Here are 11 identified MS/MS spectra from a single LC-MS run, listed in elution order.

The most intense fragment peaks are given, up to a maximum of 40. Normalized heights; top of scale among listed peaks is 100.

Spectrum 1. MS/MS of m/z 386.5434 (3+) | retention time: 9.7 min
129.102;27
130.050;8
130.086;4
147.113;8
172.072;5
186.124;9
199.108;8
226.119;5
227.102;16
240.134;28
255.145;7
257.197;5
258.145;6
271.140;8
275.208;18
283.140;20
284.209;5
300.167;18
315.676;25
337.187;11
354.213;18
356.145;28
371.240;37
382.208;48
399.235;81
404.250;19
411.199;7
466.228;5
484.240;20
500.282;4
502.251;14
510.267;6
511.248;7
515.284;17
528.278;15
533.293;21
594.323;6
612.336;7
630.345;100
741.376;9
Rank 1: KGNVEPEEKK (confidence 0.99)
Peak identities: y1-H2O = 129.102; y1-NH3 = 130.086; y1 = 147.113; internal GN = 172.072; b2 = 186.124; internal EP-CO = 199.108; internal EP = 227.102; y2-H2O = 257.197; y4-H2O++ = 258.145; internal GNV = 271.140; y2 = 275.208; b3-NH3 = 283.140; b3 = 300.167; y5++ = 315.676; internal EPE = 356.145; a4 = 371.240; b4-NH3 = 382.208; b4 = 399.235; y3 = 404.250; internal PEEK = 484.240; a5 = 500.282; b5-H2O = 510.267; b5-NH3 = 511.248; y4-H2O = 515.284; b5 = 528.278; y4 = 533.293; y5-H2O = 612.336; y5 = 630.345; y6-H2O = 741.376

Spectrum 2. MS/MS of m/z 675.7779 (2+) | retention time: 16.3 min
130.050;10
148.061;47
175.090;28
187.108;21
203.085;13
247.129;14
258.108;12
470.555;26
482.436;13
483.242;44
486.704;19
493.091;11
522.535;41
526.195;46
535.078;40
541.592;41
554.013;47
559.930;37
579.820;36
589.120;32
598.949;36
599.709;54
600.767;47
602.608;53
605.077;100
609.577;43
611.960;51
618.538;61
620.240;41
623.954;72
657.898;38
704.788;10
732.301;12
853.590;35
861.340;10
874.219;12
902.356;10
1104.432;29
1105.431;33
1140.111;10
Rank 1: AMSGGAEQEQDVE (confidence 0.90)
Peak identities: y1-H2O = 130.050; y1 = 148.061; a2 = 175.090; b2 = 203.085; y2 = 247.129; b8 = 732.301; b9 = 861.340; b11 = 1104.432; b11 isotope = 1105.431

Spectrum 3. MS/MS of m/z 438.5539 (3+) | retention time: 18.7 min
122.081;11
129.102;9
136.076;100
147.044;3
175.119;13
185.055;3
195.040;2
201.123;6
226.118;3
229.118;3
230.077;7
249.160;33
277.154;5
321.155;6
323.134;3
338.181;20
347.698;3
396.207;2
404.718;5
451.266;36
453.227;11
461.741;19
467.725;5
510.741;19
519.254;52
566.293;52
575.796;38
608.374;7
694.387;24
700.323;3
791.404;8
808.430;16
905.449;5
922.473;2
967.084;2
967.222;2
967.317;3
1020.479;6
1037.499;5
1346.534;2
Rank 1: YLDNNKDIYR (confidence 0.99)
Peak identities: imm. Y = 136.076; y1 = 175.119; internal LD-CO = 201.123; internal LD = 229.118; internal DN = 230.077; a2 = 249.160; b2 = 277.154; y2-NH3 = 321.155; y2 = 338.181; y5++ = 347.698; y6-NH3++ = 396.207; y6++ = 404.718; y3 = 451.266; y7-NH3++ = 453.227; y7++ = 461.741; y8-NH3++ = 510.741; y8++ = 519.254; y4 = 566.293; y9++ = 575.796; y5 = 694.387; y6-NH3 = 791.404; y6 = 808.430; y7-NH3 = 905.449; y7 = 922.473; y8-NH3 = 1020.479; y8 = 1037.499

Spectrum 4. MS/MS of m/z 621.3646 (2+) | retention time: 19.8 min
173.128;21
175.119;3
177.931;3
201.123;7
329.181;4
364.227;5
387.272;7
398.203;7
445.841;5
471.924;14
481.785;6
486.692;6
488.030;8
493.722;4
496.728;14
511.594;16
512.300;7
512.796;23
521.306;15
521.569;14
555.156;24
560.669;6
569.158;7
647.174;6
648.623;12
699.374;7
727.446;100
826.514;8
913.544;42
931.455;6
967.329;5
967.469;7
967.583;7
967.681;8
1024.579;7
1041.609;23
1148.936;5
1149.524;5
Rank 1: TVQSVPKDIVR (confidence 0.99)
Peak identities: a2 = 173.128; y1 = 175.119; b2 = 201.123; b3 = 329.181; y6++ = 364.227; y3 = 387.272; b4-H2O = 398.203; y9-H2O++ = 512.300; y9-NH3++ = 512.796; y9++ = 521.306; y6 = 727.446; y7 = 826.514; y8 = 913.544; y9-NH3 = 1024.579; y9 = 1041.609

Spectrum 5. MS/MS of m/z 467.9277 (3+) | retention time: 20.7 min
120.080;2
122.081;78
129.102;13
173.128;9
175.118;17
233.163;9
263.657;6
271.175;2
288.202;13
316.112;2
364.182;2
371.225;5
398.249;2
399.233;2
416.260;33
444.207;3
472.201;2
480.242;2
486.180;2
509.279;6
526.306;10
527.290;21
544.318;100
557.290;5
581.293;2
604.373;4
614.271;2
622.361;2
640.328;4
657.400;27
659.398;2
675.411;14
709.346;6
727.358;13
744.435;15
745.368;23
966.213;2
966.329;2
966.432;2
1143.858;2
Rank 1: IKDAETSIQQLR (confidence 0.98)
Peak identities: y1 = 175.118; y2-NH3 = 271.175; y2 = 288.202; internal DAE = 316.112; b7-H2O++ = 364.182; y3-H2O = 398.249; y3-NH3 = 399.233; y3 = 416.260; internal KDAE = 444.207; y4-H2O = 526.306; y4-NH3 = 527.290; y4 = 544.318; b5 = 557.290; b6-H2O = 640.328; y5 = 657.400; b7-H2O = 727.358; y6 = 744.435; b7 = 745.368

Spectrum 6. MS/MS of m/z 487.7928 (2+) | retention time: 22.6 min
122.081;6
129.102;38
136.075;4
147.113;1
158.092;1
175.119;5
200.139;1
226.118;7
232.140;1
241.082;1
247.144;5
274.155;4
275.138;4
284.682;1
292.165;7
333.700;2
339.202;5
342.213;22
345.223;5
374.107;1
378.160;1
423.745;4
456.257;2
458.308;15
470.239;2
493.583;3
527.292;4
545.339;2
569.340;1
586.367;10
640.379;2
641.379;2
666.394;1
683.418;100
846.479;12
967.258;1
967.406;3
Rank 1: KYPQLLGR (confidence 0.99)
Peak identities: imm. Y = 136.075; y1-NH3 = 158.092; y1 = 175.119; internal PQ = 226.118; y2 = 232.140; b2-H2O = 274.155; b2-NH3 = 275.138; b2 = 292.165; y6-NH3++ = 333.700; internal PQL = 339.202; y6++ = 342.213; y3 = 345.223; y7++ = 423.745; y4 = 458.308; y5-NH3 = 569.340; y5 = 586.367; y6-NH3 = 666.394; y6 = 683.418; y7 = 846.479

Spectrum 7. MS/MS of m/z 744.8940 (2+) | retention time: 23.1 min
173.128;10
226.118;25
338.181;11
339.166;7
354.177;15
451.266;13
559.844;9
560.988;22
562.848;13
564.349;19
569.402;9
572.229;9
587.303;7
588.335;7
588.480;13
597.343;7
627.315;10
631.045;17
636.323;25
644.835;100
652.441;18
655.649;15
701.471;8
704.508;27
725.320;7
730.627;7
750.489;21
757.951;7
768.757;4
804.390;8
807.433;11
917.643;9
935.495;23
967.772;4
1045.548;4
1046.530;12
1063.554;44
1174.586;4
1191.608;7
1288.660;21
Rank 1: SLPQQQQDIIYR (confidence 0.99)
Peak identities: a2 = 173.128; internal PQ = 226.118; y2 = 338.181; internal PQQ = 354.177; y3 = 451.266; y4 = 564.349; y9-H2O++ = 587.303; y10-NH3++ = 636.323; y10++ = 644.835; internal PQQQQD = 725.320; y6 = 807.433; y7 = 935.495; y8-H2O = 1045.548; y8-NH3 = 1046.530; y8 = 1063.554; y9-NH3 = 1174.586; y9 = 1191.608; y10 = 1288.660

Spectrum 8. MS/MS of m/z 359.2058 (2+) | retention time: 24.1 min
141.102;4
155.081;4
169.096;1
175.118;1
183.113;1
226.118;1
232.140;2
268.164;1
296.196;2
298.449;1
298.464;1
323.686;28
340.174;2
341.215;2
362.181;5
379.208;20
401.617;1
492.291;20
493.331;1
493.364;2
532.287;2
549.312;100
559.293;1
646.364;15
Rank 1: APGLFGR (confidence 0.99)
Peak identities: a2 = 141.102; internal PG = 155.081; b2 = 169.096; y1 = 175.118; b3 = 226.118; y2 = 232.140; internal PGL = 268.164; y6++ = 323.686; y3-NH3 = 362.181; y3 = 379.208; y4 = 492.291; y5-NH3 = 532.287; y5 = 549.312; y6 = 646.364

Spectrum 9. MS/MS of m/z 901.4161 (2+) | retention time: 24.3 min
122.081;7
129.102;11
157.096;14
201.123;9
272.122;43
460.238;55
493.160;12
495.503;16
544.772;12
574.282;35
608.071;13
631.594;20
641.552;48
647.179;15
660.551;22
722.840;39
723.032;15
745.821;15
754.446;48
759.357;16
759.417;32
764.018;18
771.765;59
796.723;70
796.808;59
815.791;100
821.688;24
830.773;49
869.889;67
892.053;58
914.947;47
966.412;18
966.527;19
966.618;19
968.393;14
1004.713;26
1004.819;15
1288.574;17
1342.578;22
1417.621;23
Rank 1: GVDIESDHDFINPSEK (confidence 0.90)
Peak identities: a2 = 129.102; b2 = 157.096; b3 = 272.122; y4 = 460.238; y5 = 574.282; b9 = 968.393; y11 = 1288.574; b12 = 1342.578; y12 = 1417.621

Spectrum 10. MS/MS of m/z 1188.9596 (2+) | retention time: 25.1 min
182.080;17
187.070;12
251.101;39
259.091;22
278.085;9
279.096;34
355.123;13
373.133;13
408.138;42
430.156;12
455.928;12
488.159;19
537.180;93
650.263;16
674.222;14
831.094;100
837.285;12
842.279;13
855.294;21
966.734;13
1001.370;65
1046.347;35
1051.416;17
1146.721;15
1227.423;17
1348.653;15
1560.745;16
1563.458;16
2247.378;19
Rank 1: DYEEIGQDTVADGEGEGGEEDY (confidence 0.90)
Peak identities: y1 = 182.080; internal AD = 187.070; a2 = 251.101; internal EE = 259.091; b2 = 279.096; internal ADGE = 373.133; b3 = 408.138; b4 = 537.180; b5 = 650.263; y8-H2O = 837.285; y8 = 855.294; b9 = 1051.416; y12 = 1227.423

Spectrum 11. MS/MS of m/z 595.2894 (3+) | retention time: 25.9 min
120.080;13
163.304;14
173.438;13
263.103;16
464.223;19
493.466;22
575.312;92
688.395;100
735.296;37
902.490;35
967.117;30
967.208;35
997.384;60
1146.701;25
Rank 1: VM(ox)SSAQDFDVLAQQTK (confidence 0.90)
Peak identities: imm. F = 120.080; internal DF = 263.103; y5 = 575.312; y6 = 688.395; b7 = 735.296; y8 = 902.490; b9 = 997.384

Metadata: Biological source: Spironucleus salmonicida. Native anti-HA co-immunoprecipitation from wild-type and HA-CHC transgenic S. salmonicida trophozoites without cross-linking; SDS-PAGE, Instant blue staining, in-gel trypsin digestion; label-free LC-MS/MS on Orbitrap Fusion Lumos; Scaffold spectral-count filtering. Sample details: extract: native anti-HA co-immunoprecipitation eluate. Protein cleavage by trypsin. Acquisition instrument: Orbitrap Fusion Lumos.